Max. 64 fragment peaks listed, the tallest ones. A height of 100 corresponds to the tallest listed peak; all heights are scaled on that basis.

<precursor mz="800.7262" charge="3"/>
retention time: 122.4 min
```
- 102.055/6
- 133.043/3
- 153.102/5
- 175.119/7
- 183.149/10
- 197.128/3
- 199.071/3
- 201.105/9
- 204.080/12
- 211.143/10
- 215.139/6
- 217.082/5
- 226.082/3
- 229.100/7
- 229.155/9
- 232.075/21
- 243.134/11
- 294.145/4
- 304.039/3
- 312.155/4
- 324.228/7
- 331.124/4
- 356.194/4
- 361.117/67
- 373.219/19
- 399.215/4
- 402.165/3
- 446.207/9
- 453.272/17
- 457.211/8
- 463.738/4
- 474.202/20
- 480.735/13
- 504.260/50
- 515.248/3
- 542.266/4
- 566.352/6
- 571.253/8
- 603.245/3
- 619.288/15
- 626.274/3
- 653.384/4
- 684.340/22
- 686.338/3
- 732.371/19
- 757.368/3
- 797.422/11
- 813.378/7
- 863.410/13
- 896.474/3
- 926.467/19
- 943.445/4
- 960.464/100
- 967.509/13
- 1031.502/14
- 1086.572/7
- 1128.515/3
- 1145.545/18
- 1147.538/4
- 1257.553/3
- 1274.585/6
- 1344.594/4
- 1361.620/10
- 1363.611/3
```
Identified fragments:
| m/z | ion |
|---|---|
| 175.119 | y1 +R |
| 373.219 | y3 +PT |
| 504.260 | y4 +M |
| 619.288 | y5 +D |
| 732.371 | y6 +L |
| 863.410 | y7 +M |
| 960.464 | y8 +P |
| 480.735 | y8(2+) |
| 1031.502 | y9 +A |
| 1145.545 | y10 +N |
| 1274.585 | y11 +E |
| 1361.620 | y12 +S |
| 232.075 | b2 +C[Carbamidomethyl]A |
| 361.117 | b3 +E |
| 474.202 | b4 +I |
| 571.253 | b5 +P |
| 684.340 | b6 +I |
| 797.422 | b7 +L |
| 926.467 | b8 +E |
| 356.194 | y3-17 |
| 943.445 | y8-17 |
| 1128.515 | y10-17 |
| 1257.553 | y11-17 |
| 1344.594 | y12-17 |
| 133.043 | a1 |
| 204.080 | a2 |
| 446.207 | a4 |
| 183.149 | internal-IP-28 |
| 199.071 | internal-SE-18 |
| 201.105 | internal-PM-28 |
| 211.143 | internal-IP |
| 215.139 | internal-EI-28 |
| 217.082 | internal-SE |
| 229.100 | internal-PM |
| 243.134 | internal-EI |
| 324.228 | internal-IPI |
| 331.124 | internal-SEN |
| 402.165 | internal-SENA |
| 453.272 | internal-EIPI |
| 457.211 | internal-PMLD |
| 566.352 | internal-PILEL |
| 653.384 | internal-PILELS |
| 102.055 | immonium E |
Candidate peptides:
#1 C[Carbamidomethyl]AEIPILELSENAPMLDMPTR (99%)
PTMs: carbamidomethylation on C1; Monoisotopic mass: 2399.1535 Da; Explained intensity: 86%; Bonds covered: 18 of 20; Protein match: Phosphoribosylformylglycinamidine synthase subunit PurL (purL, A0ABN0BDH4); Protein positions: 371-391; Taxon: Helicobacter cinaedi; Measured neutral mass: 2399.157 Da; Order taken from the database: C1-A2, P19-T20

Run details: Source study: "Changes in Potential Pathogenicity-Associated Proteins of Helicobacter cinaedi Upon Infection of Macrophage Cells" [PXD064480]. The sample material stems from Helicobacter cinaedi CCUG 18818 = ATCC BAA-847. The sample: strain: ATCC BAA-847. The peptides come from proteins digested with trypsin. Acquisition was done on Q Exactive HF.